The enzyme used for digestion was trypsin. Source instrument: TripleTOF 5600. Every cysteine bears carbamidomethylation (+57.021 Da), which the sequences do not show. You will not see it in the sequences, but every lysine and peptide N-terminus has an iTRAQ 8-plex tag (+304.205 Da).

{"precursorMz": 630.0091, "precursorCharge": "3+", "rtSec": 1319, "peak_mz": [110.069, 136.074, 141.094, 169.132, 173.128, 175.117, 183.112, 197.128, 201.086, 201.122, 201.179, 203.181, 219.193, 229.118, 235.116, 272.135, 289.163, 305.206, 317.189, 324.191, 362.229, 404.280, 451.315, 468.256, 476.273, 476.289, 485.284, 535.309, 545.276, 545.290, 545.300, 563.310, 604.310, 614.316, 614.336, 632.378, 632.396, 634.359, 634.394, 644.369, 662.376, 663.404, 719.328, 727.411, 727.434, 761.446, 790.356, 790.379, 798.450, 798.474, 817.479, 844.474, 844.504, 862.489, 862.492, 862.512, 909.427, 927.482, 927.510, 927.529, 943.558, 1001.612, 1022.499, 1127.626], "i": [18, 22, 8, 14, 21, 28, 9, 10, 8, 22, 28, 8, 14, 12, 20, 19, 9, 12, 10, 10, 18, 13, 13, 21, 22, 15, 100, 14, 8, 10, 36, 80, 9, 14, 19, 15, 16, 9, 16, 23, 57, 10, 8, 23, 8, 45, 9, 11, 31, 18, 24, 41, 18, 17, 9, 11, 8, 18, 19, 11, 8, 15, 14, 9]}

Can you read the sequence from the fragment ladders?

The precursor is at m/z 630.0091, its charge is 3+, and its neutral mass is 1887.005 Da.

y ions in order from the C-terminus, measured from water plus a proton (19.018):
y1 175.117: +156.099 = R
y2 289.163: +114.046 = N
y4 485.284: +196.121 = possibly P + V (order not shown)
y5 614.316: +129.032 = E
y6 727.411: +113.095 = L/I
y7 798.450: +71.039 = A
y8 927.482: +129.032 = E
End of the y ladder to MH+: 960.53 = a gap of unknown composition

Starting from a proton (1.007), the b series reads from the N-terminus:
b1 362.229: +361.222 = G with the terminal +304.21
b2 476.273: +114.044 = N
b3 563.310: +87.037 = S
b4 662.376: +99.066 = V
b5 761.446: +99.070 = V
b6 862.492: +101.046 = T

b 862.492 plus y 927.482 differs from the neutral mass plus two protons by 99.05 = V

From these steps alone: GNSVVTVEALE<196.121>NR. I and L are not distinguished.

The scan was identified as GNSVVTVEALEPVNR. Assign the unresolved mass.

196.121: PV, 196.121 by calculation
The whole peptide comes to 1887.037 Da, against 1887.005 measured.

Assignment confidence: 99%
Marked peaks: 169.132 is int(PV-CO); 173.128 is int(VT-CO); 175.117 is y1; 183.112 is int(VT-H2O); 197.128 is int(PV); 201.086 is int(EA); 201.122 is int(VT); 229.118 is int(VE); 272.135 is y2-NH3; 289.163 is y2; 362.229 is b1; 468.256 is y4-NH3; 476.273 is b2; 485.284 is y4; 535.309 is a3; 545.300 is b3-H2O; 563.310 is b3; 614.316 is y5; 644.369 is b4-H2O; 662.376 is b4; 727.411 is y6; 761.446 is b5; 798.450 is y7; 844.474 is b6-H2O; 862.492 is b6; 927.482 is y8; 943.558 is b7-H2O; 1127.626 is y10